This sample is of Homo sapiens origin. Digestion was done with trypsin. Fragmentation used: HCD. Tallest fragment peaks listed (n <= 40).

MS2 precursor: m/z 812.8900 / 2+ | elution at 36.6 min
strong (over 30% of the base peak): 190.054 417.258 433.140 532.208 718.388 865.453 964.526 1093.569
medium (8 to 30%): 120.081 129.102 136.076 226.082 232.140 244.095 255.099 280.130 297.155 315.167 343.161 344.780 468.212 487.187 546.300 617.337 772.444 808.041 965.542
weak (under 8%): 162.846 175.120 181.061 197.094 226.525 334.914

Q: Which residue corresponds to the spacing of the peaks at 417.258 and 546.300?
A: Gap of 129.042 observed, consistent with residue mass 129.043 for glutamate (E).

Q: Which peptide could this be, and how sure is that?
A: (ac)-M(ox)ENVEVFTAEGKGR
Confidence in the match: 99%

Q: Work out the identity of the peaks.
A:
ion	m/z
b(1)	190.054
b(4)	532.208
y(8)	865.453
y(10)	1093.569
y(7)	718.388
b(3)	433.140
y(9)	964.526
y(4)	417.258
internal EN	244.095
internal EN-H2O	226.082
b(4)-CH4SO	468.212
b(2)-CH4SO	255.099
y(2)	232.140
y(5)	546.300
internal EGK-H2O	297.155
y(6)	617.337
internal ENV	343.161
imm F	120.081
internal EGK	315.167
y(1)	175.120

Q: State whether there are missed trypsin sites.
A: n = 1; after K12.